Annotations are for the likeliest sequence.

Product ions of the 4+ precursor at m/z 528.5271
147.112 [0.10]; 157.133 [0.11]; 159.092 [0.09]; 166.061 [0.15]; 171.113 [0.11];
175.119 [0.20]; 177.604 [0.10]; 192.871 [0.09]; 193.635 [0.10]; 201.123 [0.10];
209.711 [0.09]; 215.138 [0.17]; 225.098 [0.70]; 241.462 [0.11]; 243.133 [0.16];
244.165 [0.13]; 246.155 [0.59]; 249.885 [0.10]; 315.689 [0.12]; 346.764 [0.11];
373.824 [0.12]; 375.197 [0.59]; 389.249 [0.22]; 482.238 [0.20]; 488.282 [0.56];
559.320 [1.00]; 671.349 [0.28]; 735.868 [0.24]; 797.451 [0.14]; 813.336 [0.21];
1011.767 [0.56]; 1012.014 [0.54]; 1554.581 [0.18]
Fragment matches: y1 +R 175.12, y2 +A 246.16, y3 +E 375.20, y4 +I 488.28, y5 +A 559.32, b2 +SH 225.10, b5 +SGI 482.24, b8 +SDE 813.34, GI internal 171.11, IS internal 201.12, EL-CO internal 215.14, EL internal 243.13
Peptide: SHSGISDELLRGATQAIEAR
Certainty: good
Modified residues: none
Calculated mass: 2110.0767 Da
Error: +1.2 ppm
Matched intensity: 55%
Backbone bonds with an ion: 8 of 19
Protein match: 6,7-dimethyl-8-ribityllumazine synthase 2 (ribH2, Q9A8J4)
Protein positions: 15-34
Taxon: Caulobacter vibrioides
Observed mass: 2110.079 Da
Stretches of unproven order: S1-H2, S3-I5, S6-E8, L9-Q15

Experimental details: Sample: Caulobacter vibrioides NA1000. The study examines three hipBA toxin-antitoxin modules in Caulobacter crescentus and their role in antibiotic persistence and phosphorylation of aminoacyl-tRNA synthetases. These runs are an initial phosphoproteome of unstressed wild-type NA1000 in exponential growth, analysed as strong cation exchange fractions enriched for phosphopeptides. Sample conditions: strain: NA1000; material: cells; genotype: wild type; time: exponential phase; medium: PYE; extract: SCX fraction, IMAC phosphopeptide enrichment. Digestion of the proteins employed trypsin. MS2 spectra: HCD, acquired on Q Exactive.